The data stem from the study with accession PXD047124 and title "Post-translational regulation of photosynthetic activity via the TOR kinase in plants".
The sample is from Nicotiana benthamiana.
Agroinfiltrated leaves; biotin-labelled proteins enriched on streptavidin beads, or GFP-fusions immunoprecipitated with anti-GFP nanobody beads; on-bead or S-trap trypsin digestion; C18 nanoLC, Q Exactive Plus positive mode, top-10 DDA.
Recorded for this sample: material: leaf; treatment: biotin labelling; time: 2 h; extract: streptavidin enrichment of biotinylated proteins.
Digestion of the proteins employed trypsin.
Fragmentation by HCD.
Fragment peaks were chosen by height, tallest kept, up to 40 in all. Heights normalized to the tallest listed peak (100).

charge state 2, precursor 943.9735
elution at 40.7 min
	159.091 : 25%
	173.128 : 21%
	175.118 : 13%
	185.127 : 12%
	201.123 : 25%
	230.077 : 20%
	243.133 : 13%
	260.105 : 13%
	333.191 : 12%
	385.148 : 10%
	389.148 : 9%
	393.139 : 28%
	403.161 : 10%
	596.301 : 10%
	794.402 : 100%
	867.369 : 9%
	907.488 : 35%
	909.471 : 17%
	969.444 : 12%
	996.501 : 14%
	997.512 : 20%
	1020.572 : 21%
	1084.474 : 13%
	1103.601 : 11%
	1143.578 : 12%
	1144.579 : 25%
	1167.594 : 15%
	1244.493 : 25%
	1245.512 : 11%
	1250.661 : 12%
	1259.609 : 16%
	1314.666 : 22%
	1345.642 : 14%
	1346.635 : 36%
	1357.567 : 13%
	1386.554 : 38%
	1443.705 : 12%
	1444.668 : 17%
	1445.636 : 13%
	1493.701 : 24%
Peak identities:
596.30	y6
794.40	y8 +PT
907.49	y9 +L
1020.57	y10 +I
1167.59	y11 +M(ox)
1314.67	y12 +F
1443.71	y13 +E
185.13	b2 +LA
867.37	b7
1103.60	y11-64
389.15	internal MQE
Call: LAMQEFM(ox)ILPTGASSFK
Probability correct: 0.99
PTMs: oxidation on M7
Monoisotopic mass: 1885.9318 Da
Error: +0.3 ppm
Share of listed intensity explained: 33%
Cleavages seen: 8 of 16
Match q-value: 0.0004
Residues the ladder does not order: L1-A2, M3-Q4, P10-T11, G12-K17